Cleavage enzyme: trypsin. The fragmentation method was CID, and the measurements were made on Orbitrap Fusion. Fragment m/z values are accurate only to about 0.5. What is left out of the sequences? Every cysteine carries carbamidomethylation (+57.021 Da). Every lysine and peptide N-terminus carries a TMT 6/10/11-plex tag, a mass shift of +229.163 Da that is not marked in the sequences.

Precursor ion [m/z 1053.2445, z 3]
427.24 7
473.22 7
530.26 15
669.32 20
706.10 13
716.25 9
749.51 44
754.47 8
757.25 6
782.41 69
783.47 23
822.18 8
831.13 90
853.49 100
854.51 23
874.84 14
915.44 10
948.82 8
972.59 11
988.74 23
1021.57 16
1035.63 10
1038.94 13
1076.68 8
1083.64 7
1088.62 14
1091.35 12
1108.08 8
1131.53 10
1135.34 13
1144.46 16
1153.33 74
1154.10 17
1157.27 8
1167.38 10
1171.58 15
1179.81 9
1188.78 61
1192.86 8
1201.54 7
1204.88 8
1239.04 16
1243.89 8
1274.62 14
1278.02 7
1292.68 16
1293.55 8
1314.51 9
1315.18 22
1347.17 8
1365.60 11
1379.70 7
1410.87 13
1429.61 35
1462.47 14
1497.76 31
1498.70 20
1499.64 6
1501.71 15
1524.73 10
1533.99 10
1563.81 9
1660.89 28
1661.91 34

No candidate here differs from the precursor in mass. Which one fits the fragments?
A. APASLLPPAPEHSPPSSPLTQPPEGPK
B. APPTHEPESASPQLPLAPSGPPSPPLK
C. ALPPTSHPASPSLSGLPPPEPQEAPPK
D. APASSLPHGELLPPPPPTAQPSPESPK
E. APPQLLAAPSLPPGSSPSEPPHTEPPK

A, sequence APASLLPPAPEHSPPSSPLTQPPEGPK. In terms of matched b and y ions, the counts are 25 for A, 5 for B, 3 for C, 6 for D and 7 for E.

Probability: 99%
Fragment assignments:
m/z 427.24: y6++
m/z 473.22: y2
m/z 530.26: y3
m/z 669.32: b5
m/z 706.10: b12++
m/z 749.51: b13++
m/z 782.41: b6 or y13++
m/z 831.13: y14++
m/z 853.49: y6
m/z 854.51: y6 isotope
m/z 874.84: y15++
m/z 1038.94: b19++
m/z 1091.35: y19++
m/z 1131.53: y20-NH3++ or y20-H2O++
m/z 1153.33: b21++
m/z 1188.78: y21++
m/z 1201.54: b22++
m/z 1274.62: y10-H2O
m/z 1292.68: y10
m/z 1293.55: y10 isotope
m/z 1315.18: b24++
m/z 1379.70: y11
m/z 1410.87: b12
m/z 1429.61: y26++
m/z 1497.76: b13
m/z 1498.70: b13 isotope
m/z 1563.81: y13
m/z 1660.89: y14
m/z 1661.91: y14 isotope